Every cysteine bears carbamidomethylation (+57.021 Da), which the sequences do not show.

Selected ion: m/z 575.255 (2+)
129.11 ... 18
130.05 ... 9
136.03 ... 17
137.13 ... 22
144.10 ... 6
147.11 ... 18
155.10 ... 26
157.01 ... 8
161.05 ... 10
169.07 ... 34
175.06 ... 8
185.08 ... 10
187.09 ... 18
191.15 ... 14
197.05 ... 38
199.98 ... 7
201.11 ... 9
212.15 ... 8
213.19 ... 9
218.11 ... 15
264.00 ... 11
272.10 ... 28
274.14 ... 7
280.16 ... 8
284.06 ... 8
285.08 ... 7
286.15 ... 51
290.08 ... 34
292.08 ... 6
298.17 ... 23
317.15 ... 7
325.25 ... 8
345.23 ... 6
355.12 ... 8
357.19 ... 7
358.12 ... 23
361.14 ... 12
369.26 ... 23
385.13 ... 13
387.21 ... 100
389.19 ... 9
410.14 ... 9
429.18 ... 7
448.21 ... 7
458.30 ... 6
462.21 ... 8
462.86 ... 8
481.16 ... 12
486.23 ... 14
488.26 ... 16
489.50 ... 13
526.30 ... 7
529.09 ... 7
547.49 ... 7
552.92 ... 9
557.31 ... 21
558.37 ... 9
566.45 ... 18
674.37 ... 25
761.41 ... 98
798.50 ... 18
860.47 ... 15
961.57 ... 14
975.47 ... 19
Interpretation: SSDVSWSDTR(+10.01)
Assignment confidence: very high
PTMs: a heavy SILAC label on R10 | Calculated mass: 1148.4973 Da | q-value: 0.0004 | From protein: Transcription elongation regulator 1 (TCERG1, O14776) | Taxon: Homo sapiens
Annotation: a2 147.11, b2-H2O 157.01, b2 175.06, y1 185.08, b3-H2O 272.10, y2 286.15, b3 290.08, a4 361.14, b4 389.19, a5 448.21, b5-H2O 458.30, y4 488.26, precursor-H2O 2+ 566.45, y5 674.37, y6 761.41, y7 860.47, y8 975.47

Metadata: The sample derives from Homo sapiens. Experimental condition: strain: HEK293 Flp-In T-REx; material: whole cell lysate; medium: SILAC DMEM high glucose with 10% dialyzed FBS; time: 72 h after siRNA transfection; silac mix: TRABD siRNA versus non-targeting siRNA. The protease used was trypsin. Instrument = Orbitrap Ascend; fragmentation = HCD. Low-resolution MS/MS; allow 0.5 m/z on fragment masses.